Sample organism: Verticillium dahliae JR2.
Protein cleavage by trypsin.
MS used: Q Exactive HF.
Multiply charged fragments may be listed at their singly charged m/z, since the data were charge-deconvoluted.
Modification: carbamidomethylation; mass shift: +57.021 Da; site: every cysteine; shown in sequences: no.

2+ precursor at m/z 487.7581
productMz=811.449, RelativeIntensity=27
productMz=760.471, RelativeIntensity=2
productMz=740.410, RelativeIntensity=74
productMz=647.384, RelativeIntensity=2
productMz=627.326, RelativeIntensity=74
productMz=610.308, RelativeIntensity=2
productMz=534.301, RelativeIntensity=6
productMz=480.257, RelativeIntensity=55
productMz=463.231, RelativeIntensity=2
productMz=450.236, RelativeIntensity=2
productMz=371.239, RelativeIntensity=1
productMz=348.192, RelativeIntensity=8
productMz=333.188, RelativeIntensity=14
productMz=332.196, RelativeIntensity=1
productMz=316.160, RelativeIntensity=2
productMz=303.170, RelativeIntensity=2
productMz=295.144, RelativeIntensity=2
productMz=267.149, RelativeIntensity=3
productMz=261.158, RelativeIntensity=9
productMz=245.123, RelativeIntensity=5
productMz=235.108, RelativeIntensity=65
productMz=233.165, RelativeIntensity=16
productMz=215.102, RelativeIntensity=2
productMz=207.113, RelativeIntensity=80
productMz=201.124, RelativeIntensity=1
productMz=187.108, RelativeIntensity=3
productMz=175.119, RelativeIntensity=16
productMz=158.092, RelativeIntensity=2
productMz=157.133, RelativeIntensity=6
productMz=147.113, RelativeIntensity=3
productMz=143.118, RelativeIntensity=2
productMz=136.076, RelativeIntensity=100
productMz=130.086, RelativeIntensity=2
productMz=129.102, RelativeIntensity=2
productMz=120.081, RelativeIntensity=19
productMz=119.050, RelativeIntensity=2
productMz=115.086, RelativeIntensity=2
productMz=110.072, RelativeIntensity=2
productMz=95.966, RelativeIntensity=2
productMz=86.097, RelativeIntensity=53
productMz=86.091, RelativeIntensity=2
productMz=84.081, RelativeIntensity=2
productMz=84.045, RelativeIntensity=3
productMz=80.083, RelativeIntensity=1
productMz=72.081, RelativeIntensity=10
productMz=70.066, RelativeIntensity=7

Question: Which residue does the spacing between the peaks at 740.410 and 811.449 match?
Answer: It works out to 71.039, which fits alanine (A) (residue mass 71.037).

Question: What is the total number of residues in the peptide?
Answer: 8 amino acid residues.

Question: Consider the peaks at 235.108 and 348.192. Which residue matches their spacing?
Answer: The residue matching the gap of 113.084 is leucine or isoleucine (L/I), residue mass 113.084.

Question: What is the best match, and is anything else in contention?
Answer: YALFFASR [0.99]

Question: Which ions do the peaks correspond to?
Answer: 175.119 y1 | 333.188 y3 | 480.257 y4 | 627.326 y5 | 740.410 y6 | 811.449 y7 | 235.108 b2 | 348.192 b3 | 158.092 y1-NH3 | 245.123 y2-NH3 | 316.160 y3-NH3 | 463.231 y4-NH3 | 207.113 a2 | 233.165 LF-CO internal | 261.158 LF internal | 267.149 FF-CO internal | 295.144 FF internal | 332.196 ALF internal | 86.097 L/I immonium | 120.081 F immonium | 136.076 Y immonium